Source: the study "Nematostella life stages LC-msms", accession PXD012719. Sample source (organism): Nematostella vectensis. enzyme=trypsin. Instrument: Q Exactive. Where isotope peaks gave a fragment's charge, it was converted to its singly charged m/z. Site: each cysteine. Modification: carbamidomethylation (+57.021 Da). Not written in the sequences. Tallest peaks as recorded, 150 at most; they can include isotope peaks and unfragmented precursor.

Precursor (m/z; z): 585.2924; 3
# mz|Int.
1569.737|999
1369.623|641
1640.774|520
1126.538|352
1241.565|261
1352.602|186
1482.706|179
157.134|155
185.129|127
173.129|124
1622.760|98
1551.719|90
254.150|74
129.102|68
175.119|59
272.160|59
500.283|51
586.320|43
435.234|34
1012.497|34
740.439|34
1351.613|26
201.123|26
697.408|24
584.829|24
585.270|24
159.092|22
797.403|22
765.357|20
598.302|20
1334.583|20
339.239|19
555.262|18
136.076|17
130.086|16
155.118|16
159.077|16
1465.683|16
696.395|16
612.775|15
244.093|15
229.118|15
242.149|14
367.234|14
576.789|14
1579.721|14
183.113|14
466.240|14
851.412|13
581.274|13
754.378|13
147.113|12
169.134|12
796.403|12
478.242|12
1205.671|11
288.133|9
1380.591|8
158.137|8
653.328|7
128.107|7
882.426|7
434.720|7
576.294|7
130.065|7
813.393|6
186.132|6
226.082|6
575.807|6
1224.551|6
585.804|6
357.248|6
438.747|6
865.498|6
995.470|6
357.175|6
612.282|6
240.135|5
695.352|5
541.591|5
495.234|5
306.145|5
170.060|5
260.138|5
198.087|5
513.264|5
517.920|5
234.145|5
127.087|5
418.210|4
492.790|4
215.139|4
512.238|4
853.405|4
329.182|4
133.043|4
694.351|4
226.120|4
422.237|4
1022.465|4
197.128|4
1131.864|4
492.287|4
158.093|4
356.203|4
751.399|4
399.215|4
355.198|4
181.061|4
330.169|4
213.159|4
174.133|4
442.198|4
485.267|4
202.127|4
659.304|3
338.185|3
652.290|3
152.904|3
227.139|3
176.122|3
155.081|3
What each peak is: y1 +R = 175.119, y2 +Y = 338.185, y3 +P = 435.234, y4 +Y = 598.302, y7(2+) +GGR = 434.720, y8(2+) +S = 478.242, y9 +G = 1012.497, y10 +N = 1126.538, y11 +D = 1241.565, y12 +Q = 1369.623, y13 +I = 1482.706, y14 +S = 1569.737, y15 +A = 1640.774, b2 +IA = 185.129, b3 +S = 272.160, y1-17 = 158.093, y3-17 = 418.210, y4-17 = 581.274, y7-17 = 851.412, y9-17 = 995.470, y10-17(2+) = 555.262, y11-18(2+) = 612.282, y11-17(2+) = 612.775, y12-18 = 1351.613, y12-17 = 1352.602, y13-17 = 1465.683, y14-18 = 1551.719, y15-18 = 1622.760, b3-18 = 254.150, b4-18 = 367.234, a2 = 157.134, int AS = 159.077, int SI-28 = 173.129, int SI-18 = 183.113, int SI = 201.123, int IQ = 242.149, int QD = 244.093, int SIQ = 329.182, int IQD = 357.175, imm Y = 136.076, a2 13C = 158.137, int SI-28 13C = 174.133, y1 13C = 176.122, b2 13C = 186.132, int SI 13C = 202.127
Best hit: IASIQDNGSGGRYPYR
Conf.: high, 99%
Lower-ranked matches: n/a
Calculated mass: 1752.8543 Da; Precursor error: +0.6 ppm; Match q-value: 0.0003; Precursor neutral mass: 1752.855 Da